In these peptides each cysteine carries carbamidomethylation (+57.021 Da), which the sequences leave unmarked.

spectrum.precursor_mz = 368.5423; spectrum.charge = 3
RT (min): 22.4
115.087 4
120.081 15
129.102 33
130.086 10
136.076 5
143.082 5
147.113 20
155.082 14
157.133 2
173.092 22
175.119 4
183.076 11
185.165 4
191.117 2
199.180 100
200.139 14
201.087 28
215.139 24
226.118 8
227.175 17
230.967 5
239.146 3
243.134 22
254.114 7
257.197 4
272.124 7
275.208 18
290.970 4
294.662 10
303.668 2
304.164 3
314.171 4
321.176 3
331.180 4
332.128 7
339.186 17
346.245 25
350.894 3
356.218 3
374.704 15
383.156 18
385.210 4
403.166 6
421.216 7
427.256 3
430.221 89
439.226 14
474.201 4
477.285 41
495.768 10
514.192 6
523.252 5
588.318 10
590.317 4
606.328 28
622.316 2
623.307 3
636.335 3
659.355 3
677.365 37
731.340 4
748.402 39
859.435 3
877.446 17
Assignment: LIEAAEMAKK
Probability: 99%
Calculated monoisotopic mass: 1102.6056 Da; Intensity explained: 85%; Measured neutral mass: 1102.605 Da; Order not fixed by the main ion series: none
Labelled peaks: 147.113 -> y1 | 275.208 -> y2 | 346.245 -> y3 | 477.285 -> y4 | 239.146 -> y4²⁺ | 606.328 -> y5 | 303.668 -> y5²⁺ | 677.365 -> y6 | 339.186 -> y6²⁺ | 748.402 -> y7 | 374.704 -> y7²⁺ | 877.446 -> y8 | 439.226 -> y8²⁺ | 495.768 -> y9²⁺ | 227.175 -> b2 | 356.218 -> b3 | 427.256 -> b4 | 129.102 -> y1-H2O | 130.086 -> y1-NH3 | 257.197 -> y2-H2O | 588.318 -> y5-H2O | 294.662 -> y5-H2O²⁺ | 659.355 -> y6-H2O | 859.435 -> y8-H2O | 430.221 -> y8-H2O²⁺ | 199.180 -> a2 | 115.087 -> int(AA-CO) | 143.082 -> int(AA) | 173.092 -> int(EA-CO) | 183.076 -> int(EA-H2O) | 200.139 -> int(AK) | 201.087 -> int(EA) | 215.139 -> int(IE-CO) | 243.134 -> int(IE) | 254.114 -> int(EAA-H2O) | 272.124 -> int(EAA) | 314.171 -> int(IEA) | 331.180 -> int(MAK) | 332.128 -> int(AEM) | 385.210 -> int(IEAA) | 403.166 -> int(AAEM)

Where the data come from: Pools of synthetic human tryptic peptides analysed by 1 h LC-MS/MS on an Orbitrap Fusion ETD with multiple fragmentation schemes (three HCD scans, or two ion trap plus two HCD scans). Sample conditions: run type: standard. The peptide ions were fragmented by HCD. The peptides are synthetic standards.